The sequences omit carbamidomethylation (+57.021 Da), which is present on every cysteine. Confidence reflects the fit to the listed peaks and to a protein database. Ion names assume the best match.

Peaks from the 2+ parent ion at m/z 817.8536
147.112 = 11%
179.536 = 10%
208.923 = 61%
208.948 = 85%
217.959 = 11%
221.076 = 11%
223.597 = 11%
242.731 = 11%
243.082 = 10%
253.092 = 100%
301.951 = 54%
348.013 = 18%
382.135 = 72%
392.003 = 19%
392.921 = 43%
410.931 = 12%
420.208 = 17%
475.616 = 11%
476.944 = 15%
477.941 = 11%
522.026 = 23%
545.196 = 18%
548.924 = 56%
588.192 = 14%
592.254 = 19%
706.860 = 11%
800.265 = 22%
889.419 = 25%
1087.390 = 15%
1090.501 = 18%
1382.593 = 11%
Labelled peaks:
| m/z | ion |
|---|---|
| 147.112 | y1+ |
| 420.208 | y4+ |
| 592.254 | y6+ |
| 889.419 | y9+ |
| 1090.501 | y11+ |
| 1382.593 | y13+ |
| 253.092 | b2+ |
| 382.135 | b3+ |
| 545.196 | b4+ |
Top candidate: DHEYSNPTVGDGSEK
Match confidence: 99%
Modified residues: none | Elemental formula: C67H99N19O29 | Theoretical neutral mass: 1633.6856 Da | Precursor mass error: +4.3 ppm | Share of listed intensity explained: 35% | Bond coverage: 7 of 14 | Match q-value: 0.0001

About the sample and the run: The sample derives from Arabidopsis thaliana. Digestion protease: trypsin. Run on Q Exactive HF, fragmented with HCD.